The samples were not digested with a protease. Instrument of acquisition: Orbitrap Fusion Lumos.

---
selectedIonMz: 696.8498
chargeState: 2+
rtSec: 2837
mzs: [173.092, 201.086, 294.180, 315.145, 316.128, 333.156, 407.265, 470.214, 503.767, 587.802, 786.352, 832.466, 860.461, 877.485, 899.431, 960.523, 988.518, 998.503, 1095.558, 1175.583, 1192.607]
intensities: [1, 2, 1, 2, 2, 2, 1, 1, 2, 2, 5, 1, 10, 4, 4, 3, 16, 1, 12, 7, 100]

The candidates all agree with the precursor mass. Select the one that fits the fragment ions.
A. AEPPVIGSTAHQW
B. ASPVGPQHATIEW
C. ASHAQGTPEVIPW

A. Matched ions (b and y): 8 for A, 0 for B and 0 for C.

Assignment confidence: 0.99
Peaks accounted for: a2 (173.09), b2 (201.09), int PPV (294.18), y2-H2O (315.15), y2-NH3 (316.13), y2 (333.16), int PPVI (407.27), y3 (470.21), y11-H2O 2+ (587.80), y7 (786.35), y8 (899.43), y9 (998.50), y10 (1095.56), y11-NH3 (1175.58), y11 (1192.61)